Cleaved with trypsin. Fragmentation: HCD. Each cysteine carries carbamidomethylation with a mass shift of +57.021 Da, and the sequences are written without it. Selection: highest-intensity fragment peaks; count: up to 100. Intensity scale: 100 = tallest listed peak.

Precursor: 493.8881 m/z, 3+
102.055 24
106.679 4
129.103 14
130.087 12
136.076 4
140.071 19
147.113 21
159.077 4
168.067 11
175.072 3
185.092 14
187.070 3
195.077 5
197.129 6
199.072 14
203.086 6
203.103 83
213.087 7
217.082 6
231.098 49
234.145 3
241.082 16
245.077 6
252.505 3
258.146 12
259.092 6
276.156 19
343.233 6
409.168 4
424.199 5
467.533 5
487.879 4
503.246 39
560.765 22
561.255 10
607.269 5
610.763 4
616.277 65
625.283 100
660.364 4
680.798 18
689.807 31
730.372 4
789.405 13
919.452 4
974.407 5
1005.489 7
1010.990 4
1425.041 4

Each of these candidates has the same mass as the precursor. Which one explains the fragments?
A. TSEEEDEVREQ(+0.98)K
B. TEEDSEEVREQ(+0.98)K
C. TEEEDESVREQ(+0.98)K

TEEDSEEVREQ(+0.98)K, option B. Matched b and y ions: 6 for A, 11 for B and 8 for C.

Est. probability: 99%
Labelled peaks:
y1 147.113
y2 276.156
y3^2 203.103
y5 660.364
y6 789.405
y8 1005.489
y8^2 503.246
y9^2 560.765
y10^2 625.283
y11^2 689.807
b2 231.098
y1-18 129.103
y1-17 130.087
y2-18 258.146
y10-18^2 616.277
y11-18^2 680.798
b2-18 213.087
p-18^3 487.879
SE-18 internal 199.072
SE internal 217.082
EE-18 internal 241.082
ED internal 245.077
EE internal 259.092
imm E 102.055